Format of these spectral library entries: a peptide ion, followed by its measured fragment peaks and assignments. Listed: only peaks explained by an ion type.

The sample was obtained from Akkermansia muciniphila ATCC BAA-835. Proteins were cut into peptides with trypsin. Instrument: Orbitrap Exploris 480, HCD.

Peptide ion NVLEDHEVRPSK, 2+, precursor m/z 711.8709
110.071 18 imm(H)
129.102 15 y1-18
186.124 100 a2
214.118 76 b2
327.202 27 b3
331.198 23 y3
426.738 16 y7(2+)
484.252 15 y8(2+)
487.300 27 y4
539.772 11 y9-18(2+)
548.773 19 y9(2+)
586.367 30 y5
596.308 12 y10-18(2+)
605.314 96 y10(2+)
654.848 19 y11(2+)
702.871 40 parent-18(2+)
703.359 77 parent-17(2+)
715.409 29 y6
837.380 17 b7
852.469 63 y7
967.499 52 y8
1092.540 20 b9
1096.537 68 y9
1209.621 71 y10
Conf.: 99%